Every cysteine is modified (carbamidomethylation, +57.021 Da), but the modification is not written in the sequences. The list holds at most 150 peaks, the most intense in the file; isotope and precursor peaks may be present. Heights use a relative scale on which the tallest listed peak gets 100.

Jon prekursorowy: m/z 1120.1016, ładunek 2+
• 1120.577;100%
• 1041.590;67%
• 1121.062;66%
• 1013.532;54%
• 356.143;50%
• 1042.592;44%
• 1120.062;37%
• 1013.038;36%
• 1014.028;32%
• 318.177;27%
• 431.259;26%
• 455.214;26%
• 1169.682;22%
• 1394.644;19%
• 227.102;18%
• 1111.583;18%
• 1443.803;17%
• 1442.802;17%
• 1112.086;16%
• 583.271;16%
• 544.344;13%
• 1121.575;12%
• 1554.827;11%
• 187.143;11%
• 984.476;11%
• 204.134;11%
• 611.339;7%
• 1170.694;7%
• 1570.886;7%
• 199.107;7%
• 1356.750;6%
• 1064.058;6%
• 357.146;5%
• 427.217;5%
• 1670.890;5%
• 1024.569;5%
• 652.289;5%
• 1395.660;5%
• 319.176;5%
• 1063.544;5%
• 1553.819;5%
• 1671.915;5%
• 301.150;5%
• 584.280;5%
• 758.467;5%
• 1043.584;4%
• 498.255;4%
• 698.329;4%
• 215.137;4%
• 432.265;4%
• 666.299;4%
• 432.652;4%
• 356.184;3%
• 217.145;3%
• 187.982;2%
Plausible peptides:
* ITPEEVQSWKPGETLLLNGK 99%
Molecular formula: C101H163N25O32; Precursor mass error: -0.4 ppm; Cleavages seen: 11 of 19; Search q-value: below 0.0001; Source protein: Fumarate hydratase class I (PA4333, Q9HW68); Observed mass: 2238.189 Da
Fragment assignments: 204.134 -> y2 +GK; 318.177 -> y3 +N; 431.259 -> y4 +L; 544.344 -> y5 +L; 758.467 -> y7 +TL; 1041.590 -> y10 +PGE; 1169.682 -> y11 +K; 1442.802 -> y13 +SW; 1570.886 -> y14 +Q; 1013.038 -> y18++; 1063.544 -> y19++ +T; 215.137 -> b2 +IT; 301.150 -> y3-NH3; 1024.569 -> y10-NH3; 1553.819 -> y14-NH3; 187.143 -> a2; 1111.583 -> p-NH3++; 199.107 -> internal-TP; 227.102 -> internal-PE; 356.143 -> internal-PEE; 455.214 -> internal-PEEV; 498.255 -> internal-PGETL; 583.271 -> internal-PEEVQ; 611.339 -> internal-PGETLL; 357.146 -> internal-PEE isotope; 432.265 -> y4 isotope; 1013.532 -> y18++ isotope; 1014.028 -> y18++ 2nd isotope; 1042.592 -> y10 isotope; 1112.086 -> p-NH3++ isotope; 1170.694 -> y11 isotope; 1443.803 -> y13 isotope

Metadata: Organism of origin: Pseudomonas aeruginosa PAO1. Proteomic study of how zinc availability affects Pseudomonas aeruginosa, comparing cultures grown in M9 minimal medium with or without 14.2 µM added Zn2+. Strain MPAO1 and a cntM knockout unable to make the zinc-complexing metabolite pseudopaline were used, with biological triplicates analysed by both DDA and DIA. The sample: material: cells; medium: M9 minimal medium; time: 16 h (mid-log phase). Proteolysis: trypsin. Acquisition was done on Q Exactive.